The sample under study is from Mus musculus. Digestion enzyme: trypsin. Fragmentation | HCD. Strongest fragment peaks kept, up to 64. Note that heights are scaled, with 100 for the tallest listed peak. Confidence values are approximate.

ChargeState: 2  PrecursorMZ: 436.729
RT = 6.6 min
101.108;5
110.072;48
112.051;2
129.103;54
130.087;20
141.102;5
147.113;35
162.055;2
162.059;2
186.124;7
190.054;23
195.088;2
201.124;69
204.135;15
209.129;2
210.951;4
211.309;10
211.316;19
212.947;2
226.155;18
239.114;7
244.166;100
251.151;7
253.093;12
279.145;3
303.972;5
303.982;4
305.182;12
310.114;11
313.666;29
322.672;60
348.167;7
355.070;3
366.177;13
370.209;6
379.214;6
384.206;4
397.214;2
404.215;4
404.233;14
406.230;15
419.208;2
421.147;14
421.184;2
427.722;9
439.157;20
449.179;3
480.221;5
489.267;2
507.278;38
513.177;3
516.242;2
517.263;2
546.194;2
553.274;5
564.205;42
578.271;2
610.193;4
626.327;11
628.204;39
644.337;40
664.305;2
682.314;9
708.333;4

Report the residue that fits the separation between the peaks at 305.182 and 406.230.
Spacing 101.048 -> threonine (T), residue mass 101.048.

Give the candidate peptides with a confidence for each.
DIHTTTGK, near certain, 99%

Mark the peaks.
147.113: y1, 204.135: y2, 305.182: y3, 406.230: y4, 507.278: y5, 644.337: y6, 322.672: y6^2, 379.214: y7^2, 366.177: b3, 129.103: y1-18, 130.087: y1-17, 186.124: y2-18, 489.267: y5-18, 626.327: y6-18, 313.666: y6-18^2, 370.209: y7-18^2, 348.167: b3-18, 708.333: b7-18, 201.124: a2, 427.722: p-18^2, 239.114: int. HT, 251.151: int. IH, 101.108: immonium K, 110.072: immonium H

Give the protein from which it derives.
Phosphatidylserine synthase 1 (Ptdss1, Q99LH2), residues 252 to 259; the same sequence is also encoded elsewhere (other genes: 1).

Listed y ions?
y1, y2, y3, y4, y5, y6 and y7.

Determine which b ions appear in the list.
b3.

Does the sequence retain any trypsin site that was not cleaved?
There are none.